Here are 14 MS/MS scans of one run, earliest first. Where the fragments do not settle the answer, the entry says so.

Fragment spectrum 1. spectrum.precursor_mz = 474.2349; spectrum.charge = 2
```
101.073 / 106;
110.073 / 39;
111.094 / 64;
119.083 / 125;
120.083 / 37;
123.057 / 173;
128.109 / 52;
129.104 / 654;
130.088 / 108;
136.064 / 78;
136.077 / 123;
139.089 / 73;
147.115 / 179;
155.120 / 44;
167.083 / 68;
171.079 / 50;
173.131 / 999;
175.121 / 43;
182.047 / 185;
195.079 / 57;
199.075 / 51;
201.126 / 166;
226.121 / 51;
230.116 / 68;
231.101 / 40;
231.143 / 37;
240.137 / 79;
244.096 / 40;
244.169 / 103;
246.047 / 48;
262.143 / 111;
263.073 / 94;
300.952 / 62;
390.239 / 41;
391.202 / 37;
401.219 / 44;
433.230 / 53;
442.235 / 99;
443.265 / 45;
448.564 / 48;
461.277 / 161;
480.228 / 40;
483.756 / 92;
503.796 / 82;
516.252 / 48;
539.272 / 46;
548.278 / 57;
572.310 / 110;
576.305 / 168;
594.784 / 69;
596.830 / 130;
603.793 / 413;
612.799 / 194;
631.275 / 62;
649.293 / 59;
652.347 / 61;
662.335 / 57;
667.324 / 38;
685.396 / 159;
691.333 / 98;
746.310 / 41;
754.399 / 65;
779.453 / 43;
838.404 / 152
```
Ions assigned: 147.115 (y1 +K), 244.169 (y2 +P), 443.265 (y4 +QA), 572.310 (y5 +E), 685.396 (y6 +I), 263.073 (b2 +DM(ox)), 129.104 (y1-H2O), 130.088 (y1-NH3), 199.075 (b2-CH4SO), 442.235 (parent-CH4SO++), 101.073 (imm Q)
Likeliest peptide: DM(ox)IEQAPK
Conf.: high, 90%
Elemental formula: C39H66N10O15S; Explained intensity: 24%; Cleavages seen: 5 of 7; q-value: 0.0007

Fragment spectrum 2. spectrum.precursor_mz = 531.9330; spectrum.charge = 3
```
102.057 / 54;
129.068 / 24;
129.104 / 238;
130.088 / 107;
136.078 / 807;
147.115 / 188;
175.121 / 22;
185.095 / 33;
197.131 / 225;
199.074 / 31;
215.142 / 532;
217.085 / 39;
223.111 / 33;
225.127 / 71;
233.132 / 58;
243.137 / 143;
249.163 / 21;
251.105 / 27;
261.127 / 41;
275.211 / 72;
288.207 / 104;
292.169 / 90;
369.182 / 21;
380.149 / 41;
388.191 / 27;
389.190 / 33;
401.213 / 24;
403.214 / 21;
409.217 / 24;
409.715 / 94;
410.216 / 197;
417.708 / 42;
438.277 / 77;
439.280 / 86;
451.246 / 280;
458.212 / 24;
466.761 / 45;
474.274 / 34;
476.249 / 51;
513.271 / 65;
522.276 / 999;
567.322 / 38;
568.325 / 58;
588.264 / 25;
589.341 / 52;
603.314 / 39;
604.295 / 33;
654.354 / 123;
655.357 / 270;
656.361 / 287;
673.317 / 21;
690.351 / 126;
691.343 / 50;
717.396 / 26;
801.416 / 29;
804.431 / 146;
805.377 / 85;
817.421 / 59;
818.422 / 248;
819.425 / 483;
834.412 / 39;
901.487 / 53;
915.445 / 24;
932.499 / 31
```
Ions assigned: 175.121 (y1 +R), 288.207 (y2 +I), 474.274 (y4 +AD), 603.314 (y5 +E), 690.351 (y6 +S), 403.214 (b3 +RVM(ox)), 604.295 (b5 +SN), 805.377 (b7 +SN), 673.317 (b6-H2O), 102.057 (imm E)
Likeliest peptide: RVM(ox)SNSNVSEADIR
Conf.: high, 90%
Elemental formula: C62H108N22O25S; Explained intensity: 7%; Cleavages seen: 8 of 13; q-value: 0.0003
Probably co-isolated: YPSQLSGGQK (2+, m/z 532.78): 147.115 (y1), 261.127 (b2), 476.249 (y5), 589.341 (y6), 717.396 (y7), 804.431 (y8), 901.487 (y9)

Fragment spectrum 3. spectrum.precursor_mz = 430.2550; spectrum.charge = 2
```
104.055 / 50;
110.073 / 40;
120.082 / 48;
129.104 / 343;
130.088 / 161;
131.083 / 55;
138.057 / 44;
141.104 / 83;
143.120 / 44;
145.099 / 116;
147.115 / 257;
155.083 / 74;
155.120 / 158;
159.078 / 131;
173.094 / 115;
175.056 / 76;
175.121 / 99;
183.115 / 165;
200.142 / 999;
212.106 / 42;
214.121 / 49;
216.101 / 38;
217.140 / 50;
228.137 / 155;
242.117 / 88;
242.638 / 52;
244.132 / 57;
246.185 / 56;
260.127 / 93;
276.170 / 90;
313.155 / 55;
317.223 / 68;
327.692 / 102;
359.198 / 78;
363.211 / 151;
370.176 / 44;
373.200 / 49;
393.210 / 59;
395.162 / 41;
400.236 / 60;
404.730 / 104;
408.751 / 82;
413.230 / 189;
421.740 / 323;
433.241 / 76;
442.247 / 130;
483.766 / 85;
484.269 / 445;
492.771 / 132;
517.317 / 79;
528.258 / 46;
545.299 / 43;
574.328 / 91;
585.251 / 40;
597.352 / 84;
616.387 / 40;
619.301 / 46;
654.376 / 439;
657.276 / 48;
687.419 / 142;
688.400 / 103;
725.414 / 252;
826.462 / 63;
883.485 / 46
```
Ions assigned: 175.121 (y1 +R), 517.317 (y5), 616.387 (y6 +V), 687.419 (y7 +A), 173.094 (b2 +TA), 244.132 (b3 +A), 155.083 (b2-H2O), 145.099 (a2)
Likeliest peptide: TAAVAGTIR
Conf.: moderate, 65%

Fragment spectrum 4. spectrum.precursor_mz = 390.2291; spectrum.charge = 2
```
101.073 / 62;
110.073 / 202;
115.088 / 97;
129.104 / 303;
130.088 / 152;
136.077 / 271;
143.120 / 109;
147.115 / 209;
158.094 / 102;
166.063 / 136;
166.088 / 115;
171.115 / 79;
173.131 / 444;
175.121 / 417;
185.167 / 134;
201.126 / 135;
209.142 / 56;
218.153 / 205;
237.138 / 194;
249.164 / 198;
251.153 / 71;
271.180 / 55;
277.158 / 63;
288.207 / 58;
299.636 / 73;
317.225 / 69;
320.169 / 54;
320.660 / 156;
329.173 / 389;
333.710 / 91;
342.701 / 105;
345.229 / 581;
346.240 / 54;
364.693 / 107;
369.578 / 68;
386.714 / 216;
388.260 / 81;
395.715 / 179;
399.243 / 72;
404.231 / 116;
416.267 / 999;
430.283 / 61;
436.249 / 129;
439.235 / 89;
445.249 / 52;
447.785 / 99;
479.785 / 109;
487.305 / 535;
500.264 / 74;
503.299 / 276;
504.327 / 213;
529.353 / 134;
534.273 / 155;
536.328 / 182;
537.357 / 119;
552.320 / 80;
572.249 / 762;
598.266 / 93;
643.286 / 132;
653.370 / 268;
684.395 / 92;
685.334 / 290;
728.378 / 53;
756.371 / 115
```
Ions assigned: 175.121 (y1 +R), 404.231 (y4 +SAA), 503.299 (y5 +V), 277.158 (b2 +YL), 158.094 (y1-NH3), 445.249 (b4-H2O), 249.164 (a2), 136.077 (imm Y)
Likeliest peptide: YLVSAAR
Conf.: high, 85%
Elemental formula: C35H58N10O10; Explained intensity: 13%; Cleavages seen: 3 of 6; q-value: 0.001

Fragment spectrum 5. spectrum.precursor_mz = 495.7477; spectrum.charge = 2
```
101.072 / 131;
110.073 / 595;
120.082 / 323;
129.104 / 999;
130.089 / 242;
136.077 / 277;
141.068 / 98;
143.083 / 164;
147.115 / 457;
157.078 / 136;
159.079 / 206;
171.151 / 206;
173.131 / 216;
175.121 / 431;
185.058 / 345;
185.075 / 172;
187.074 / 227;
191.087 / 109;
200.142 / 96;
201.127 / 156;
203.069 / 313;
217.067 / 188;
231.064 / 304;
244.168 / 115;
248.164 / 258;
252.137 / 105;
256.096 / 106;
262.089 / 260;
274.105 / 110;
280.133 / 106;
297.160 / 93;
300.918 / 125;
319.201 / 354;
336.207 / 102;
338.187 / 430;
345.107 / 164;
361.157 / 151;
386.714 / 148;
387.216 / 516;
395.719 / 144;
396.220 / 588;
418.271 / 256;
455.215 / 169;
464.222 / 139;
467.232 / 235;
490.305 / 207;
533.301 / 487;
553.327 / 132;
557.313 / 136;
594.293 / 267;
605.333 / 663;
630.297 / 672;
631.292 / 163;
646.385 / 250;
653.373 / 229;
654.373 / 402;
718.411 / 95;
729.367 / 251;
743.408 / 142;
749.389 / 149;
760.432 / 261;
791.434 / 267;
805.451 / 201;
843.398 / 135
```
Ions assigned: 147.115 (y1 +K), 248.164 (y2 +T), 319.201 (y3 +A), 418.271 (y4 +V), 533.301 (y5 +D), 646.385 (y6 +L), 760.432 (y7 +N), 231.064 (b2 +DD), 345.107 (b3 +N), 129.104 (y1-H2O), 130.089 (y1-NH3), 201.127 (y4-NH3++), 743.408 (y7-NH3), 203.069 (a2)
Likeliest peptide: DDNLDVATK
Conf.: very high, 99%
Elemental formula: C40H67N11O18; Explained intensity: 29%; Cleavages seen: 7 of 8; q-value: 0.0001
Probably co-isolated: M(ox)NVYEYR (2+, m/z 495.73): 175.121 (y1), 262.089 (b2), 338.187 (y2), 361.157 (b3), 467.232 (y3), 630.297 (y4), 729.367 (y5)

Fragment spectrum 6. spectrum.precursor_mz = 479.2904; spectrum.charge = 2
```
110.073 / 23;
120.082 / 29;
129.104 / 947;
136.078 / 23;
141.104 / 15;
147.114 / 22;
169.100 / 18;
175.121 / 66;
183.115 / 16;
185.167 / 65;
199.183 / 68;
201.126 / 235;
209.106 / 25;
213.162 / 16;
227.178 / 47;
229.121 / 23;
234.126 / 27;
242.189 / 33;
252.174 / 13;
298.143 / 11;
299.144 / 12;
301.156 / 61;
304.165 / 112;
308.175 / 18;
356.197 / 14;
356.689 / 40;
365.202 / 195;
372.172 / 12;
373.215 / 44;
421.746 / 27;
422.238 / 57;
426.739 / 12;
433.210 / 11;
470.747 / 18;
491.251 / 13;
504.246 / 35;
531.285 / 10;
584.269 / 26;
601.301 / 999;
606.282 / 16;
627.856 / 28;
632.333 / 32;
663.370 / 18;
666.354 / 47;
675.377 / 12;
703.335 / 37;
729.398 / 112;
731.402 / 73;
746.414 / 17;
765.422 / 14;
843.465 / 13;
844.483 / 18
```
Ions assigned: 147.114 (y1 +K), 373.215 (y3 +PE), 531.285 (y5 +GT), 632.333 (y6 +T), 731.402 (y7 +V), 844.483 (y8 +L), 227.178 (b2 +IL), 129.104 (y1-H2O), 229.121 (y4-NH3++), 199.183 (a2)
Likeliest peptide: ILVTGTPEK
Conf.: high, 90%
Elemental formula: C43H76N10O14; Explained intensity: 33%; Cleavages seen: 6 of 8; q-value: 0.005

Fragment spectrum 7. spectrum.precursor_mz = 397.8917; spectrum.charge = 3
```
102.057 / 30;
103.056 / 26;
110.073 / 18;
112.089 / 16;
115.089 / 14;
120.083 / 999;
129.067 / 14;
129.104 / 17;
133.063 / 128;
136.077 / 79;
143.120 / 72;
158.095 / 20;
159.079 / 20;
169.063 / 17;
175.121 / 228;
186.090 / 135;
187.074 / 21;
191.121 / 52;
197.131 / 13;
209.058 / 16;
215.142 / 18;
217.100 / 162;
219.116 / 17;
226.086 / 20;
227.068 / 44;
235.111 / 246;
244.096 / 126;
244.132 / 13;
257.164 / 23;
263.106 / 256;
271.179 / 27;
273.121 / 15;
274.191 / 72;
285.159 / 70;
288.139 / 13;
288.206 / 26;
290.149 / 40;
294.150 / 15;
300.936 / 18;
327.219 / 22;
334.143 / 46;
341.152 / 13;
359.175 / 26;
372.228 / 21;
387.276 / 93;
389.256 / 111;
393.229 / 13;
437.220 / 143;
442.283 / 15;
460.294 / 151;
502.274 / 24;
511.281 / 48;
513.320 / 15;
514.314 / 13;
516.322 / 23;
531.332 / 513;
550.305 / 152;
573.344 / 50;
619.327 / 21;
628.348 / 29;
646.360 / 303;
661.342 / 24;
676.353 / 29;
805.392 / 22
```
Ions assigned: 175.121 (y1 +R), 274.191 (y2 +V), 387.276 (y3 +I), 516.322 (y4 +E), 573.344 (y5 +G), 511.281 (y8++ +RYE), 327.219 (b3 +GIR), 619.327 (b5 +YE), 676.353 (b6 +G), 805.392 (b7 +E), 158.095 (y1-NH3), 257.164 (y2-NH3), 502.274 (y8-H2O++), 143.120 (a2), 102.057 (imm E), 112.089 (imm R-NH3), 136.077 (imm Y)
Likeliest peptide: GIRYEGEIVR
Conf.: very high, 99%
Elemental formula: C52H86N16O16; Explained intensity: 17%; Cleavages seen: 7 of 9; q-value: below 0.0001

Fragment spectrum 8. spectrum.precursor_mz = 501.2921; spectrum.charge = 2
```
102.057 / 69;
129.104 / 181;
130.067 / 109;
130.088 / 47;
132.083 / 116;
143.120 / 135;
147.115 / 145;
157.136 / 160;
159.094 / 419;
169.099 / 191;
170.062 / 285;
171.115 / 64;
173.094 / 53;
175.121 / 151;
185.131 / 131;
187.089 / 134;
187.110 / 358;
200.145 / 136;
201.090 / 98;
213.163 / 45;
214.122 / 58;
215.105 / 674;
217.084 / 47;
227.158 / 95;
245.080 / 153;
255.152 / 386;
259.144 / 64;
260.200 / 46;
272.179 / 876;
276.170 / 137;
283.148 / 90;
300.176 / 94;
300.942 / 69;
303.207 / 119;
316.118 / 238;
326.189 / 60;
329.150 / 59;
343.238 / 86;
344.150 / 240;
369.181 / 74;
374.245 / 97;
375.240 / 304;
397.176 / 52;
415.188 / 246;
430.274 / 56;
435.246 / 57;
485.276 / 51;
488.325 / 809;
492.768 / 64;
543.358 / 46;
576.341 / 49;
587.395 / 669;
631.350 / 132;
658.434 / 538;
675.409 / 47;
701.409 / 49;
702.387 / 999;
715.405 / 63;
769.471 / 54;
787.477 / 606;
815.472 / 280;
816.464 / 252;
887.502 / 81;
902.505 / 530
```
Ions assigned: 175.121 (y1 +R), 276.170 (y2 +T), 375.240 (y3 +V), 488.325 (y4 +I), 587.395 (y5 +V), 658.434 (y6 +A), 787.477 (y7 +E), 902.505 (y8 +D), 215.105 (b2 +VD), 344.150 (b3 +E), 415.188 (b4 +A), 259.144 (y2-NH3), 769.471 (y7-H2O), 397.176 (b4-H2O), 187.110 (a2), 143.120 (internal AV-CO), 171.115 (internal AV), 173.094 (internal EA-CO), 201.090 (internal EA), 213.163 (internal VI), 217.084 (internal DE-CO), 245.080 (internal DE), 316.118 (internal DEA), 102.057 (imm E)
Likeliest peptide: VDEAVIVTR
Conf.: very high, 99%
Elemental formula: C43H76N12O15; Explained intensity: 49%; Cleavages seen: 8 of 8; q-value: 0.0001
Probably co-isolated: WIAEQAGVK (2+, m/z 501.28): 147.115 (y1), 300.176 (b2), 303.207 (y3), 374.245 (y4), 631.350 (y6), 702.387 (y7), 815.472 (y8)

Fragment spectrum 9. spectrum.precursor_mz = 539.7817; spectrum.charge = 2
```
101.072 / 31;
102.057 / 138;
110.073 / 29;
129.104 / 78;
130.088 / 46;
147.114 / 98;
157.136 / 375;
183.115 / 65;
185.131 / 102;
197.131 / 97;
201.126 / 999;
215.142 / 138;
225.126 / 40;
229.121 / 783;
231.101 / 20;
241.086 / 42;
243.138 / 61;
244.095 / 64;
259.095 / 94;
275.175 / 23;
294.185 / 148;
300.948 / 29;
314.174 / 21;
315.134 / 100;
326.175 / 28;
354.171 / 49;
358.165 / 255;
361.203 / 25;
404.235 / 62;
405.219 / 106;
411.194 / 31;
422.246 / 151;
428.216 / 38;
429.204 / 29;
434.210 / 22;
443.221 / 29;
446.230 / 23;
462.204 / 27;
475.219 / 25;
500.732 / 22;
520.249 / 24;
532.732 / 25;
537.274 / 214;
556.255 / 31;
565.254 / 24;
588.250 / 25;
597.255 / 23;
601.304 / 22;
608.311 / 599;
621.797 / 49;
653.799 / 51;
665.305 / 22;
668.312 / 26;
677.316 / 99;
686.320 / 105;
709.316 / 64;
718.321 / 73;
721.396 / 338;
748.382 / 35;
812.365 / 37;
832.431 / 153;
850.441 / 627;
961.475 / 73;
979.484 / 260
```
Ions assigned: 147.114 (y1 +K), 294.185 (y2 +F), 422.246 (y3 +Q), 537.274 (y4 +D), 608.311 (y5 +A), 721.396 (y6 +I), 361.203 (y6++), 850.441 (y7 +E), 979.484 (y8 +E), 229.121 (b2 +VE), 358.165 (b3 +E), 129.104 (y1-H2O), 130.088 (y1-NH3), 404.235 (y3-H2O), 405.219 (y3-NH3), 520.249 (y4-NH3), 832.431 (y7-H2O), 961.475 (y8-H2O), 201.126 (a2), 215.142 (internal EI-CO), 225.126 (internal EI-H2O), 231.101 (internal EE-CO), 241.086 (internal EE-H2O), 243.138 (internal EI), 244.095 (internal DQ), 259.095 (internal EE), 315.134 (internal ADQ), 428.216 (internal IADQ), 429.204 (internal EIAD), 443.221 (internal EEIA), 462.204 (internal ADQF), 101.072 (imm Q), 102.057 (imm E)
Likeliest peptide: VEEIADQFK
Conf.: very high, 99%
Elemental formula: C48H75N11O17; Explained intensity: 78%; Cleavages seen: 8 of 8; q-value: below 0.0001
Probably co-isolated: AIELEDHFENM(ox)GAK (3+, m/z 540.59): 185.131 (b2), 275.175 (y3), 314.174 (b3), 665.305 (y6), 812.365 (y7)

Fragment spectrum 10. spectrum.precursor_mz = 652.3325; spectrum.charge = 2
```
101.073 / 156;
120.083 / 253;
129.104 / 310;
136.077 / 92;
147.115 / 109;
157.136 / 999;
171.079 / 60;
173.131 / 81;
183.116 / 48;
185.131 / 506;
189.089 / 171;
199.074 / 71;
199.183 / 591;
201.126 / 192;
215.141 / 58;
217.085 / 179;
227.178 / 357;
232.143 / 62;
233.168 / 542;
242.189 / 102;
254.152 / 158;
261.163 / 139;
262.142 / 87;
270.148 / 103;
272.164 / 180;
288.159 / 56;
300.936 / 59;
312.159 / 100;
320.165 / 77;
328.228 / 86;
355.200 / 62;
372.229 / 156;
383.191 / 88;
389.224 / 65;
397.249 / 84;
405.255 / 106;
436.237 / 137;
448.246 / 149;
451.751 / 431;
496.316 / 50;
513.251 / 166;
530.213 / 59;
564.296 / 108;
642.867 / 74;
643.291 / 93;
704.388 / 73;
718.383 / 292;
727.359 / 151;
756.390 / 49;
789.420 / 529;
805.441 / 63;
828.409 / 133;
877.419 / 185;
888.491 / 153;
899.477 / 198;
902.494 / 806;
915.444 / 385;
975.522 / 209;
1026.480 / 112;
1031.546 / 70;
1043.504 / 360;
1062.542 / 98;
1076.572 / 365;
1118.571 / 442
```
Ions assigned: 232.143 (y2 +GR), 436.237 (y4 +GF), 564.296 (y5 +Q), 727.359 (y6 +Y), 828.409 (y7 +T), 915.444 (y8 +S), 1043.504 (y9 +Q), 261.163 (b2 +FI), 389.224 (b3 +Q), 1026.480 (y9-NH3), 513.251 (y9-H2O++), 233.168 (a2), 101.073 (imm Q), 120.083 (imm F), 136.077 (imm Y)
Likeliest peptide: FIQSTYQGFGR
Conf.: very high, 99%
Elemental formula: C60H86N16O17; Explained intensity: 23%; Cleavages seen: 7 of 10; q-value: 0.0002
Probably co-isolated: LLTSVAGNVSVDK (2+, m/z 651.88): 147.115 (y1), 227.178 (b2), 262.142 (y2), 328.228 (b3), 448.246 (y4), 718.383 (y7), 789.420 (y8), 888.491 (y9), 975.522 (y10), 1076.572 (y11)

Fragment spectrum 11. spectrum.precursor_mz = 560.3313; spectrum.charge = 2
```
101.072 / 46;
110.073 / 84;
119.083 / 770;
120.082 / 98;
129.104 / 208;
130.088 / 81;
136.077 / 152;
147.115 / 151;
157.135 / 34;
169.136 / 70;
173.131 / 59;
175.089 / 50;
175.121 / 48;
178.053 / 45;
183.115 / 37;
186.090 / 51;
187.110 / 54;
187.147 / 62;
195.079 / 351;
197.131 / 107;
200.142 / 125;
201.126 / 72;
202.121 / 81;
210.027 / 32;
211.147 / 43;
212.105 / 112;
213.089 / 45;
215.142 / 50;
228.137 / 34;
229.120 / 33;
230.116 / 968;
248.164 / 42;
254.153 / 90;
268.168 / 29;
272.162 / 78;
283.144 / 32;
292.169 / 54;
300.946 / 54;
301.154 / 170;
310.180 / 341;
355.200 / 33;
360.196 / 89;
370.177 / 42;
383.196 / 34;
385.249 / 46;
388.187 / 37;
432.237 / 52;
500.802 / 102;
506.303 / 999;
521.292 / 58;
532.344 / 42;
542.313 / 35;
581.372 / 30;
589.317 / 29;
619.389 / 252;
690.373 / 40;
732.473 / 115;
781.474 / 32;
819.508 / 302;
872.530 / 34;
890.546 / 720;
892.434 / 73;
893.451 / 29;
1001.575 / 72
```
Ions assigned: 147.115 (y1 +K), 310.180 (y2 +Y), 506.303 (y4 +PV), 619.389 (y5 +L), 732.473 (y6 +I), 819.508 (y7 +S), 890.546 (y8 +A), 230.116 (b2 +TQ), 301.154 (b3 +A), 388.187 (b4 +S), 129.104 (y1-H2O), 130.088 (y1-NH3), 292.169 (y2-H2O), 872.530 (y8-H2O), 1001.575 (y9-NH3), 500.802 (y9-H2O++), 212.105 (b2-H2O), 213.089 (b2-NH3), 283.144 (b3-H2O), 370.177 (b4-H2O), 202.121 (a2), 169.136 (internal PV-CO), 173.131 (internal SI-CO), 183.115 (internal SI-H2O), 197.131 (internal PV), 201.126 (internal SI), 211.147 (internal LP), 254.153 (internal ASI-H2O), 272.162 (internal ASI), 360.196 (internal PVY), 385.249 (internal ASIL), 101.072 (imm Q), 136.077 (imm Y)
Likeliest peptide: TQASILPVYK
Conf.: very high, 99%
Elemental formula: C52H86N12O15; Explained intensity: 70%; Cleavages seen: 7 of 9; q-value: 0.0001

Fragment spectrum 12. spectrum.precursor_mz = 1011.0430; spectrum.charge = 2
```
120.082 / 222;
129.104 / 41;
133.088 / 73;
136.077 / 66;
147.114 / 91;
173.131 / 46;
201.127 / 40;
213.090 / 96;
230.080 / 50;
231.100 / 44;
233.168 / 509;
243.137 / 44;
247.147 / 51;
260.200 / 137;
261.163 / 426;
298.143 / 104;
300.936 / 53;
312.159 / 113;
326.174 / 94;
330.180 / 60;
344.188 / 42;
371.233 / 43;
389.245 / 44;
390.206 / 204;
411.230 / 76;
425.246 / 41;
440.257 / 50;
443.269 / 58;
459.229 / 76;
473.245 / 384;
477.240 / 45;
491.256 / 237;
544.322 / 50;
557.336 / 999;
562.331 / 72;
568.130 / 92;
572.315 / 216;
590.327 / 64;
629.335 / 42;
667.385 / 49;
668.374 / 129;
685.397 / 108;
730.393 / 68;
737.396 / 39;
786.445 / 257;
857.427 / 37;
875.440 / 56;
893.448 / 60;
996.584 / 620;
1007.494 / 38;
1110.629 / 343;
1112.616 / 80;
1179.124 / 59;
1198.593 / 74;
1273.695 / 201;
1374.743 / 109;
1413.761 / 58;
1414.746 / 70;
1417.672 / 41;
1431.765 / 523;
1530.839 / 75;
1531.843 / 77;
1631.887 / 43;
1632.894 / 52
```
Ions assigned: 147.114 (y1 +K), 260.200 (y2 +I), 389.245 (y3 +E), 557.336 (y5 +PA), 685.397 (y6 +Q), 786.445 (y7 +T), 996.584 (y9 +PI), 1110.629 (y10 +N), 1273.695 (y11 +Y), 1374.743 (y12 +T), 1431.765 (y13 +G), 1530.839 (y14 +V), 1631.887 (y15 +T), 261.163 (b2 +FI), 390.206 (b3 +E), 491.256 (b4 +T), 590.327 (b5 +V), 129.104 (y1-H2O), 371.233 (y3-H2O), 667.385 (y6-H2O), 668.374 (y6-NH3), 1413.761 (y13-H2O), 1414.746 (y13-NH3), 473.245 (b4-H2O), 572.315 (b5-H2O), 629.335 (b6-H2O), 730.393 (b7-H2O), 893.448 (b8-H2O), 1007.494 (b9-H2O), 233.168 (a2), 562.331 (a5), 173.131 (internal TV-CO), 201.127 (internal TV), 213.090 (internal ET-H2O), 231.100 (internal ET), 243.137 (internal IE), 298.143 (internal PAE), 326.174 (internal IET-H2O), 344.188 (internal IET), 411.230 (internal PAEI), 440.257 (internal PITQ), 120.082 (imm F), 136.077 (imm Y), 1531.843 (y14 isotope), 1632.894 (y15 isotope)
Likeliest peptide: FIETVGTYNPITQPAEIK
Conf.: very high, 99%
Elemental formula: C93H145N21O29; Explained intensity: 86%; Cleavages seen: 14 of 17; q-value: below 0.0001

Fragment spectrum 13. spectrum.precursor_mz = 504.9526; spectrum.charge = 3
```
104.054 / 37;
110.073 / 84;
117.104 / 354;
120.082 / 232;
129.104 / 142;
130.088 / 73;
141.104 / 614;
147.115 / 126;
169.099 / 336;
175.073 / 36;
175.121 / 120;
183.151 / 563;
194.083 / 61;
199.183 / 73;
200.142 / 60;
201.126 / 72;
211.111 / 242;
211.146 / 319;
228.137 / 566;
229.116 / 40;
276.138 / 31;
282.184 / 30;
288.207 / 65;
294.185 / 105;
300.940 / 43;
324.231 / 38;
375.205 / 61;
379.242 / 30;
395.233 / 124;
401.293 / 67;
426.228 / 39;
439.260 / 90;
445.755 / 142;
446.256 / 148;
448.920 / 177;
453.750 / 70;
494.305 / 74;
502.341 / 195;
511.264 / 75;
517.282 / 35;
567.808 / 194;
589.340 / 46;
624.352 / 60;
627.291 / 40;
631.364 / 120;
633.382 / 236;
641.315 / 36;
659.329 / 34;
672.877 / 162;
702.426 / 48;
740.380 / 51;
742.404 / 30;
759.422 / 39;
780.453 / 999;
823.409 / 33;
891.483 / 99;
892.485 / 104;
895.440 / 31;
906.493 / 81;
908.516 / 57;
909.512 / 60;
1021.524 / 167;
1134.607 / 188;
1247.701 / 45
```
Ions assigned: 147.115 (y1 +K), 294.185 (y2 +F), 395.233 (y3 +T), 494.305 (y4 +V), 631.364 (y5 +H), 759.422 (y6 +Q), 906.493 (y7 +F), 453.750 (y7++), 1021.524 (y8 +D), 511.264 (y8++), 1134.607 (y9 +I), 567.808 (y9++), 1247.701 (y10 +I), 624.352 (y10++), 672.877 (y11++ +P), 448.920 (y11+++), 169.099 (b2 +PA), 379.242 (b4 +PI), 129.104 (y1-H2O), 130.088 (y1-NH3), 742.404 (y6-NH3), 589.340 (b6-H2O), 141.104 (a2), 282.184 (internal API), 324.231 (internal PII), 439.260 (internal PIID), 110.073 (imm H), 120.082 (imm F)
Likeliest peptide: PAPIIDFQHVTFK
Conf.: very high, 99%
Elemental formula: C73H109N17O18; Explained intensity: 41%; Cleavages seen: 11 of 12; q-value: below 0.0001
Probably co-isolated: VQFMTIIR (2+, m/z 504.30): 175.121 (y1), 228.137 (b2), 288.207 (y2), 375.205 (b3), 401.293 (y3), 502.341 (y4), 633.382 (y5), 780.453 (y6), 908.516 (y7)

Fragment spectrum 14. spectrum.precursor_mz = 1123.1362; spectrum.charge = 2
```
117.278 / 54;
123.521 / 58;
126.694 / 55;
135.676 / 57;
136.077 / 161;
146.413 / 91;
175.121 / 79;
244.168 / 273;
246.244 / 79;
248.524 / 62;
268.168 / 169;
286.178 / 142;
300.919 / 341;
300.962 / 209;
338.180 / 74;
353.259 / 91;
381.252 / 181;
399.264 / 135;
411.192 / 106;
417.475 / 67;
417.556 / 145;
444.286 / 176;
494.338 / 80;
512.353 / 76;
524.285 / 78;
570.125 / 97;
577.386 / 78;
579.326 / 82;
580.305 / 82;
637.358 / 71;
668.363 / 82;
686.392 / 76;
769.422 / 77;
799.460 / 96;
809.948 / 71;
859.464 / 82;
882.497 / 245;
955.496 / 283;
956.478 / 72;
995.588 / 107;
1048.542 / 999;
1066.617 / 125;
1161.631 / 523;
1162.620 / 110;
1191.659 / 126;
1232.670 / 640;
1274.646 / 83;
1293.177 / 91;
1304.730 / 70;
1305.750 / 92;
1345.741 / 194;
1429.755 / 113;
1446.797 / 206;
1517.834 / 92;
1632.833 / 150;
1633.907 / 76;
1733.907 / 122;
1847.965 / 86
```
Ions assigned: 175.121 (y1 +R), 338.180 (y2 +Y), 580.305 (y4 +IE), 1048.542 (y8), 1161.631 (y9 +L), 1232.670 (y10 +A), 1345.741 (y11 +L), 1446.797 (y12 +T), 1517.834 (y13 +A), 1632.833 (y14 +D), 1733.907 (y15 +T), 286.178 (b3 +LAT), 399.264 (b4 +I), 512.353 (b5 +L), 799.460 (b8 +TDA), 1429.755 (y12-NH3), 268.168 (b3-H2O), 381.252 (b4-H2O), 494.338 (b5-H2O), 882.497 (b9-H2O), 995.588 (b10-H2O), 1066.617 (b11-H2O), 136.077 (imm Y)
Likeliest peptide: LATILTDATLALPLEEIEYR
Conf.: very high, 99%
Elemental formula: C102H169N23O33; Explained intensity: 56%; Cleavages seen: 13 of 19; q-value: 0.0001

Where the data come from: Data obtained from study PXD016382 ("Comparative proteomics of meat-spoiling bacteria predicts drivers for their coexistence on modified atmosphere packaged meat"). Proteins were proteolysed with trypsin. Setup: Q Exactive HF-X, HCD.